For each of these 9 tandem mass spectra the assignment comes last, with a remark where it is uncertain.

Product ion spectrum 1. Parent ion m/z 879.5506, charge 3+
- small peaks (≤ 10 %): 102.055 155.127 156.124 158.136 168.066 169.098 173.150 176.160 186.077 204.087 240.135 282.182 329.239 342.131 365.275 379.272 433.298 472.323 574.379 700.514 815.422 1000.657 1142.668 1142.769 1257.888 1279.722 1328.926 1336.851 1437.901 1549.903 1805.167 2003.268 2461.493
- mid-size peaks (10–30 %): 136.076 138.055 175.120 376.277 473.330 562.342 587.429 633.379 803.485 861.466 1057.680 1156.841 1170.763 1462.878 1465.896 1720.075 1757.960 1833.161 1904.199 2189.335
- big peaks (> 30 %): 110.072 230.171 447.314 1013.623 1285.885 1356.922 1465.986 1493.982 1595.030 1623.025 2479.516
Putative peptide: [+229.1629]-K[+229.1629]IVK[+229.1629]EAHEPLAVADAK[+229.1629] picked at isotope +1
How sure: almost certain, 99%
Also possible: -
Mods: a TMT 6/10/11-plex tag on the N-terminus, a TMT 6/10/11-plex tag on K1, a TMT 6/10/11-plex tag on K4 and a TMT 6/10/11-plex tag on K16; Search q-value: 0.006; Taxon: Homo sapiens; Precursor neutral mass: 2635.630 Da (M+1 peak)
Annotated peaks: 376.28 y1, 447.31 y2, 562.34 y3, 633.38 y4, 803.49 y6, 1013.62 y8, 1142.67 y9, 1279.72 y10, 587.43 b1, 700.51 b2, 1156.84 b4, 1285.89 b5, 1356.92 b6, 1493.98 b7, 1623.03 b8, 1720.08 b9, 1833.16 b10, 1904.20 b11, 2003.27 b12, 2189.34 b14, 1257.89 a5, 1328.93 a6, 1465.99 a7, 1595.03 a8, 1805.17 a10, 282.18 PLA internal, 102.06 Imm-E, 110.07 Imm-H, 230.17 cleaved tag

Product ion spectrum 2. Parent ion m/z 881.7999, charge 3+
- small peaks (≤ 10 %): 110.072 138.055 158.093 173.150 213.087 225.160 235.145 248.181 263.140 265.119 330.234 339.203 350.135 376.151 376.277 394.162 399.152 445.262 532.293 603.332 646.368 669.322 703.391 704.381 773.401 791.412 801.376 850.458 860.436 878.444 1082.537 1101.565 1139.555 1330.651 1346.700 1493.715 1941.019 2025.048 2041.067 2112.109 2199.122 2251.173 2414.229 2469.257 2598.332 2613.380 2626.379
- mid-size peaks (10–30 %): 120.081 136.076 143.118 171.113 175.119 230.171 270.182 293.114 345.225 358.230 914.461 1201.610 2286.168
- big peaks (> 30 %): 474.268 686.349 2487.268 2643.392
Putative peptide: [+229.1629]-QSSATSSFGGLGGGSVR[+28.0313]FGPGVAFR
How sure: more likely than not, 70%
Also possible: -
Precursor neutral mass: 2642.378 Da
Annotated peaks: 175.12 y1, 646.37 y6, 703.39 y7, 850.46 y8, 2041.07 y21, 2112.11 y22, 2199.12 y23, 2286.17 y24, 358.23 b1, 445.26 b2, 532.29 b3, 603.33 b4, 704.38 b5, 791.41 b6, 878.44 b7, 1082.54 b9, 1139.56 b10, 1941.02 b18, 2251.17 b22, 158.09 y1-NH3, 773.40 b6-H2O, 860.44 b7-H2O, 1493.72 b15-NH3, 330.23 a1, 2643.39 p, 120.08 Imm-F, 230.17 cleaved tag

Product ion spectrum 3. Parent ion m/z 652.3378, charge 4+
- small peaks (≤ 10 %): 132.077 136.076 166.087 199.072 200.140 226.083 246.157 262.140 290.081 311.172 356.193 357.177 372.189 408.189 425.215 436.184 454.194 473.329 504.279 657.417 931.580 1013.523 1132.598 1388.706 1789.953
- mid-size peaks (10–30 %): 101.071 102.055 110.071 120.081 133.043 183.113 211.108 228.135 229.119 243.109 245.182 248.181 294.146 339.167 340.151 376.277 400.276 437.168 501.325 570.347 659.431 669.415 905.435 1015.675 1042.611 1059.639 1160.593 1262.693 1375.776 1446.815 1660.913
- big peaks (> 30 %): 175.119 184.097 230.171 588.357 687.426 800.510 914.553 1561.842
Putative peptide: QVQSLTC[+57.0215]EVDALK[+229.1629]GTNESLER
How sure: almost certain, 99%
Also possible: -
Mods: carbamidomethylation on C7 and a TMT 6/10/11-plex tag on K13; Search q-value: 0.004; Taxon: Homo sapiens; Precursor neutral mass: 2605.322 Da
Annotated peaks: 175.12 y1, 504.28 y4, 905.44 y8, 1262.69 y9, 1375.78 y10, 1446.82 y11, 1561.84 y12, 1660.91 y13, 1789.95 y14, 228.14 b2, 356.19 b3, 211.11 b2-NH3, 339.17 b3-NH3, 425.22 b4-H2O, 101.07 a1, 200.14 a2, 657.42 DALK[+229.1629] internal, 102.06 Imm-E, 133.04 Imm-C(cam), 230.17 cleaved tag

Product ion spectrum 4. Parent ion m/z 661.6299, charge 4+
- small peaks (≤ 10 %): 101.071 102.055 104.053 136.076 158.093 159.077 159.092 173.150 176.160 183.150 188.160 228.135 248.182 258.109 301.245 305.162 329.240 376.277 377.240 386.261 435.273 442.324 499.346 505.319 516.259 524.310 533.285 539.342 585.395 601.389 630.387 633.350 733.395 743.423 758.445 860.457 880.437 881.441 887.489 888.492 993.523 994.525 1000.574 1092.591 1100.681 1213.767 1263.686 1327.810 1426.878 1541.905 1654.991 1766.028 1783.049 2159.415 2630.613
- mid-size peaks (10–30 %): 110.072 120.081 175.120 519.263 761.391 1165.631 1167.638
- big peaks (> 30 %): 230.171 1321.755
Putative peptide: [+229.1629]-SSDLEVQLDVNLK[+229.1629]PLPFNR picked at isotope +1
How sure: almost certain, 99%
Also possible: -
Mods: a TMT 6/10/11-plex tag on the N-terminus and a TMT 6/10/11-plex tag on K13; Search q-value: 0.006; Taxon: Homo sapiens; Precursor neutral mass: 2642.490 Da (M+1 peak)
Annotated peaks: 175.12 y1, 533.29 y4, 743.42 y6, 1100.68 y7, 1213.77 y8, 1327.81 y9, 1426.88 y10, 1541.91 y11, 1654.99 y12, 1783.05 y13, 519.26 b3, 761.39 b5, 860.46 b6, 158.09 y1-NH3, 516.26 y4-NH3, 1766.03 y13-NH3, 733.40 a5, 1321.76 p++, 585.40 NLK[+229.1629] internal, 101.07 Imm-Q, 102.06 Imm-E, 120.08 Imm-F, 230.17 cleaved tag

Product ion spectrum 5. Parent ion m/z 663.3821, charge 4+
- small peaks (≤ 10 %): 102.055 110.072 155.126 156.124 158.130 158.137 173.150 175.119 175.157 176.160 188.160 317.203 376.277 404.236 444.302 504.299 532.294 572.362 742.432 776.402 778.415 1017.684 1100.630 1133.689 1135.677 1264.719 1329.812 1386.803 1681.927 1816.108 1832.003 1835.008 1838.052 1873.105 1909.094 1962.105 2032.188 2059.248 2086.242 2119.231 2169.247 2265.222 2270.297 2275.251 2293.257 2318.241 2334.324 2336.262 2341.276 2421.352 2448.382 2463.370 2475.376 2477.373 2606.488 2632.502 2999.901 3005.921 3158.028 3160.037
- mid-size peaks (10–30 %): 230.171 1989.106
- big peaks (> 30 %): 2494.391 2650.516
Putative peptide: [+229.1629]-SSQPLASK[+229.1629]Q[+0.9840]EK[+229.1629]DGTEK[+229.1629]
How sure: highly likely, 85%
Also possible: -
Mods: a TMT 6/10/11-plex tag on the N-terminus, a TMT 6/10/11-plex tag on K8, deamidation on Q9, a TMT 6/10/11-plex tag on K11 and a TMT 6/10/11-plex tag on K16; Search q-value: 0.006; Taxon: Homo sapiens; Precursor neutral mass: 2649.499 Da
Annotated peaks: 376.28 y1, 778.42 y5, 1135.68 y6, 1264.72 y7, 1838.05 y10, 1909.09 y11, 2119.23 y13, 2334.32 y15, 317.20 b1, 404.24 b2, 532.29 b3, 742.43 b5, 1386.80 b9, 1873.11 b11, 2275.25 b15, 504.30 a3, 2650.52 p, 102.06 Imm-E, 230.17 cleaved tag

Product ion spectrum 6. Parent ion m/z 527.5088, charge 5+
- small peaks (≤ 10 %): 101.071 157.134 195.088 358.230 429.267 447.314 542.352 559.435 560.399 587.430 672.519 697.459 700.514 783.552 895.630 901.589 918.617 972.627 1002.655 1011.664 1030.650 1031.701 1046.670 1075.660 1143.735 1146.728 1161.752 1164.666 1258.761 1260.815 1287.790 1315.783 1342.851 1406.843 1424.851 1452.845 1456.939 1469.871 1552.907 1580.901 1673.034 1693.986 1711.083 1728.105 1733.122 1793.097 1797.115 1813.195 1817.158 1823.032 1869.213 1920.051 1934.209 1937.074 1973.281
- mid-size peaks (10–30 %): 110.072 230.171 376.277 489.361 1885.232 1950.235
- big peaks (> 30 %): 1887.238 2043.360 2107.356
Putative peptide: [+229.1629]-QAIMK[+229.1629]LN[+0.9840]GHQLENHALK[+229.1629]
How sure: almost certain, 99%
Also possible: -
Mods: a TMT 6/10/11-plex tag on the N-terminus, a TMT 6/10/11-plex tag on K5, deamidation on N7 and a TMT 6/10/11-plex tag on K17; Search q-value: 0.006; Taxon: Homo sapiens; Precursor neutral mass: 2632.508 Da
Annotated peaks: 376.28 y1, 489.36 y2, 560.40 y3, 697.46 y4, 358.23 b1, 429.27 b2, 542.35 b3, 1030.65 b5, 1143.74 b6, 1258.76 b7, 1315.78 b8, 1452.85 b9, 1580.90 b10, 1693.99 b11, 1823.03 b12, 1937.07 b13, 1164.67 y8-NH3, 1920.05 b13-NH3, 1002.66 a5, 1287.79 a8, 1424.85 a9, 1552.91 a10, 101.07 Imm-Q, 110.07 Imm-H, 230.17 cleaved tag

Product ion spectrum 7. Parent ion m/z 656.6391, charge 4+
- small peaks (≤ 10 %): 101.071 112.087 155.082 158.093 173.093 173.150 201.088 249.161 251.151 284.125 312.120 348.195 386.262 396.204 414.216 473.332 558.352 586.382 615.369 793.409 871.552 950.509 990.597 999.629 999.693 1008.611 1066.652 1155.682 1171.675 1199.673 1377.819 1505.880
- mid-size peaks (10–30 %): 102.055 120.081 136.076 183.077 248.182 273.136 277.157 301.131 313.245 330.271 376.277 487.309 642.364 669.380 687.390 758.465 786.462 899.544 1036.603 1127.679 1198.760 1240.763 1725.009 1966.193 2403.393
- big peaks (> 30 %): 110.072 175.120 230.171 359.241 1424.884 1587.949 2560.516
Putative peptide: EAEK[+229.1629]VLHYLAIQK[+229.1629]PADLAR
How sure: almost certain, 99%
Also possible: -
Mods: a TMT 6/10/11-plex tag on K4 and a TMT 6/10/11-plex tag on K13; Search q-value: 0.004; Taxon: Homo sapiens; Precursor neutral mass: 2622.527 Da
Annotated peaks: 175.12 y1, 359.24 y3, 642.36 y6, 1127.68 y8, 1240.76 y9, 1424.88 y11, 1587.95 y12, 1725.01 y13, 201.09 b2, 687.39 b4, 786.46 b5, 899.54 b6, 1036.60 b7, 1199.67 b8, 158.09 y1-NH3, 183.08 b2-H2O, 312.12 b3-H2O, 669.38 b4-H2O, 102.06 a1, 173.09 a2, 758.47 a5, 871.55 a6, 1008.61 a7, 1171.68 a8, 249.16 YL-CO internal, 251.15 LH internal, 273.14 HY-CO internal, 277.16 YL internal, 284.13 PAD internal, 301.13 HY internal, 348.20 YLA internal, 414.22 LHY internal, 487.31 EK[+229.1629] internal, 586.38 EK[+229.1629]V internal, 101.07 Imm-Q, 110.07 Imm-H, 112.09 Imm-R-NH3, 136.08 Imm-Y, 230.17 cleaved tag

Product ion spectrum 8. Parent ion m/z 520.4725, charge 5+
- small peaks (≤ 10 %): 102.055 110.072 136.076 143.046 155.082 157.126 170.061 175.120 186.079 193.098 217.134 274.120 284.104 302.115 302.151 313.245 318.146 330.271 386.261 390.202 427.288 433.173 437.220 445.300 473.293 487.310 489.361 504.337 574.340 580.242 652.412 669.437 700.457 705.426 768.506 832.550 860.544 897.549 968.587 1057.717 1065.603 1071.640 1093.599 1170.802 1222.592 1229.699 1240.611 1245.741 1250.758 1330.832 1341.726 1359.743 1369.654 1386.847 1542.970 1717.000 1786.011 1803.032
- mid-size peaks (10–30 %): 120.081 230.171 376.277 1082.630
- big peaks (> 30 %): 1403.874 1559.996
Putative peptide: FPGYDSESK[+229.1629]EFNAEVHRK[+229.1629]
How sure: almost certain, 99%
Also possible: -
Mods: a TMT 6/10/11-plex tag on K9 and a TMT 6/10/11-plex tag on K18; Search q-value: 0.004; Taxon: Homo sapiens; Precursor neutral mass: 2597.326 Da
Annotated peaks: 376.28 y1, 669.44 y3, 768.51 y4, 897.55 y5, 968.59 y6, 1082.63 y7, 1229.70 y8, 1803.03 y11, 302.15 b3, 580.24 b5, 1240.61 b9, 1369.65 b10, 652.41 y3-NH3, 1065.60 y7-NH3, 1341.73 y9-NH3, 1786.01 y11-NH3, 1222.59 b9-H2O, 217.13 a2, 318.15 PGY internal, 433.17 PGYD internal, 574.34 ESK[+229.1629] internal, 102.06 Imm-E, 110.07 Imm-H, 120.08 Imm-F, 136.08 Imm-Y, 230.17 cleaved tag

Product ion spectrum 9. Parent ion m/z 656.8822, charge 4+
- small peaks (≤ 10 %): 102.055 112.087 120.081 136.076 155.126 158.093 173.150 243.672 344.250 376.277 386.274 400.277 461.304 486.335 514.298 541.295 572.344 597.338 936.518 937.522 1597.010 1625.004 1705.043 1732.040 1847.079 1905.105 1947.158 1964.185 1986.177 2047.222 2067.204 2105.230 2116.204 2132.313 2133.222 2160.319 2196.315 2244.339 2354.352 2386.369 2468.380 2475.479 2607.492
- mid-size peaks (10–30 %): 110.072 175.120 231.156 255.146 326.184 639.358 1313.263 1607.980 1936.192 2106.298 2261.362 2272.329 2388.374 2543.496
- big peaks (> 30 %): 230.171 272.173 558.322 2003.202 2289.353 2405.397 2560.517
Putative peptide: [+229.1629]-RGN[+0.9840]GLIK[+229.1629]VNGRPLEM[+15.9949]IEPR
How sure: highly likely, 90%
Also possible: -
Mods: a TMT 6/10/11-plex tag on the N-terminus, deamidation on N3, a TMT 6/10/11-plex tag on K7 and oxidation on M15; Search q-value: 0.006; Taxon: Homo sapiens; Precursor neutral mass: 2623.500 Da
Annotated peaks: 175.12 y1, 272.17 y2, 514.30 y4, 2067.20 y16, 386.27 b1, 558.32 b3, 1625.00 b11, 1964.19 b14, 158.09 y1-NH3, 255.15 y2-NH3, 936.52 y8-CH4SO, 2003.20 y16-CH4SO, 541.30 b3-NH3, 597.34 b4-H2O, 1607.98 b11-NH3, 1705.04 b12-NH3, 1947.16 b14-NH3, 2047.22 b15-CH4SO, 2160.32 b16-CH4SO, 2289.35 b17-CH4SO, 1597.01 a11, 1936.19 a14, 102.06 Imm-E, 112.09 Imm-R-NH3, 230.17 cleaved tag, 937.52 y8-CH4SO iso1

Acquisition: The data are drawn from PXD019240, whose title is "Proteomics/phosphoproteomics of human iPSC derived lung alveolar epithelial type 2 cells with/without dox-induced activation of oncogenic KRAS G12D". The sample under study is from Homo sapiens. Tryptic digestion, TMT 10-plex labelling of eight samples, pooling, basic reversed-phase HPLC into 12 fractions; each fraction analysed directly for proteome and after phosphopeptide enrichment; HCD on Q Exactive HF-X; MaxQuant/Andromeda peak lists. Peptides were generated by digestion with trypsin. For these measurements the instrument was Q Exactive HF-X. Fragment m/z values are singly charged equivalents where a charge could be assigned, and as recorded otherwise.